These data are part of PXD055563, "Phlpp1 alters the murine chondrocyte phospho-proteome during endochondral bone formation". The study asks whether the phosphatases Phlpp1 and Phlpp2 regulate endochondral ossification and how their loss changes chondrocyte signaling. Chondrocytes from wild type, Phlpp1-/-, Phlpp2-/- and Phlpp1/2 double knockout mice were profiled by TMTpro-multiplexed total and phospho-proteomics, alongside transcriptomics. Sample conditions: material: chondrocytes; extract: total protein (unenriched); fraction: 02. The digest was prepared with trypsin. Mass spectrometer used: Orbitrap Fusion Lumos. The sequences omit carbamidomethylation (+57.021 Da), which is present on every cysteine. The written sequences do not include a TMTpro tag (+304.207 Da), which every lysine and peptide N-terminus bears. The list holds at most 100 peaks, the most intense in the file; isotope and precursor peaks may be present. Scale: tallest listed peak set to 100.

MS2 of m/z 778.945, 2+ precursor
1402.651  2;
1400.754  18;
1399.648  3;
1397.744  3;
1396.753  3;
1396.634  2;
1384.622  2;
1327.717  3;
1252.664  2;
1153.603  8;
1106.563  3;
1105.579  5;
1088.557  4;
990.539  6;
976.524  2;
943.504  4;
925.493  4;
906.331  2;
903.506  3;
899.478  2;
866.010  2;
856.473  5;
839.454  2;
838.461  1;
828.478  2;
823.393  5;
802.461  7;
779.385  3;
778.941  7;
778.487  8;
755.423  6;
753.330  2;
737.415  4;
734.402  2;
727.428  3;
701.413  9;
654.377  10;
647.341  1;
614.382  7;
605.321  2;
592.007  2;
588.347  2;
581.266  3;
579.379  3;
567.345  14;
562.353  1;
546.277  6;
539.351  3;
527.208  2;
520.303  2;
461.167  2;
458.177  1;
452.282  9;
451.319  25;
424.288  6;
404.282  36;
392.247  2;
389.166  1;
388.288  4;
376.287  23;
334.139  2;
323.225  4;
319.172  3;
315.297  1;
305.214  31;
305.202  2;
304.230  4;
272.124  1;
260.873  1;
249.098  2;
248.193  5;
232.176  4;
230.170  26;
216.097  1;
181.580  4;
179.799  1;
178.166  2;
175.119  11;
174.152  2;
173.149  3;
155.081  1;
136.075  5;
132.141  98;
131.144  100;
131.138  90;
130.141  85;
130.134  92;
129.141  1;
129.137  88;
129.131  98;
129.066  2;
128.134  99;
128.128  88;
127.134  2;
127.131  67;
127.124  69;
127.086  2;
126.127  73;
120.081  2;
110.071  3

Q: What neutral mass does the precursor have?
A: It comes to 1555.875 Da, via (m/z − 1.00728) × 2.

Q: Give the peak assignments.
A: 131.144 reporter ion, 128.134 reporter ion, 129.131 reporter ion, 132.141 reporter ion, 130.134 reporter ion, 131.138 reporter ion, 128.128 reporter ion, 129.137 reporter ion, 130.141 reporter ion, 126.127 reporter ion, 127.124 reporter ion, 127.131 reporter ion, 404.282 b1, 305.214 intact tag, 451.319 y1, 376.287 a1, 567.345 b2, 654.377 b3, 701.413 y3, 1153.603 y7, 778.941 prec^2+, 802.461 y4, 614.382 y2, 990.539 y6, 755.423 b4, 856.473 b5, 136.075 imm Y, 1088.557 b7-H2O, 943.504 b6, 925.493 b6-H2O, 737.415 b4-H2O, 903.506 y5, 539.351 a2, 1106.563 b7, 727.428 a4, 127.134 reporter ion, 828.478 a5, 129.141 reporter ion, 838.461 b5-H2O

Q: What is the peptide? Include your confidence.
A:
  VYSTTSYK [99%]

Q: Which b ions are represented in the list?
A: b1, b2, b3, b4, b5, b6 and b7.

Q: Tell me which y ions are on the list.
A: y1, y2, y3, y4, y5, y6 and y7.

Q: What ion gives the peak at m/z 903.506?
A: m/z 903.506: y5, the last 5 residues (TTSYK), charge 1+.

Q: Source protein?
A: U3 small nucleolar RNA-associated protein 15 homolog (Utp15, Q8C7V3), residues 274 to 281.